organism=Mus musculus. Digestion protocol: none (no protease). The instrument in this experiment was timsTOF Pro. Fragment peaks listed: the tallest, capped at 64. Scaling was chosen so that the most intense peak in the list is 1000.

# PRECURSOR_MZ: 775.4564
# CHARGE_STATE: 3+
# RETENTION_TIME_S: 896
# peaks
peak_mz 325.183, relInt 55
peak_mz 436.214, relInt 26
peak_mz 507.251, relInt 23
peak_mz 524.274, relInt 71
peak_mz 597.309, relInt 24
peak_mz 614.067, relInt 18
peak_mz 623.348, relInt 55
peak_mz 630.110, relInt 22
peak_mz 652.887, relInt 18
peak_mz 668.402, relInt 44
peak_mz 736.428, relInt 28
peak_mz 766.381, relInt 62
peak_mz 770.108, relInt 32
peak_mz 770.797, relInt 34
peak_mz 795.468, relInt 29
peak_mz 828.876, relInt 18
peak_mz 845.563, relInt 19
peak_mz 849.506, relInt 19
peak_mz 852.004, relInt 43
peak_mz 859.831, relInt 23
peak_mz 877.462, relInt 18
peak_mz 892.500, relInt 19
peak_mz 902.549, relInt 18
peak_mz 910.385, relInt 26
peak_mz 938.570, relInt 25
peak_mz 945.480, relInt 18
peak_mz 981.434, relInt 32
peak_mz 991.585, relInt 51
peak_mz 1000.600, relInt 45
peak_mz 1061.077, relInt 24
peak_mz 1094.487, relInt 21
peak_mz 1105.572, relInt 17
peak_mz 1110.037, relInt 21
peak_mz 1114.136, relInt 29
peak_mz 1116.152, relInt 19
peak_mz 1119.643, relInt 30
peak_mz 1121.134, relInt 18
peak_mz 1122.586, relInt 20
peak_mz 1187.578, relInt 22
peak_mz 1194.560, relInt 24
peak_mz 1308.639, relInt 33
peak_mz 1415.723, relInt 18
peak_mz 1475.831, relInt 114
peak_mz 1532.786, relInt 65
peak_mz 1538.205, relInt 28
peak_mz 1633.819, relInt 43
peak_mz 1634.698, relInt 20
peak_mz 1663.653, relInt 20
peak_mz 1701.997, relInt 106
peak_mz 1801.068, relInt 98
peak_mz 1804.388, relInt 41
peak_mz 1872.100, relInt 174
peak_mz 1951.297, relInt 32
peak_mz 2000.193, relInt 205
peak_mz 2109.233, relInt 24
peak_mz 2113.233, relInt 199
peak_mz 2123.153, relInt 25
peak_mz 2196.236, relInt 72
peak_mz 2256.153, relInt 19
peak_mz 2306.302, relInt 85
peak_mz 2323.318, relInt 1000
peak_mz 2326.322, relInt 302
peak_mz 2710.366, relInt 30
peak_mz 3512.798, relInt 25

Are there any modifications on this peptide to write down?
No modifications to list.

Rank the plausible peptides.
1. PNIQAVLLPKKTESHHKAKGK (confidence 0.99)

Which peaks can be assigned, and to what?
2000.193 y18, 2113.233 y19, 1872.100 y17, 1475.831 y13, 1701.997 y15, 1801.068 y16, 524.274 b5, 325.183 b3, 623.348 b6, 991.585 y18-H2O²⁺, 1000.600 y18²⁺, 668.402 y6, 1114.136 y20²⁺, 736.428 b7, 436.214 b4-NH3, 507.251 b5-NH3, 1122.586 y10, 849.506 b8, 892.500 y8, 1105.572 y10-NH3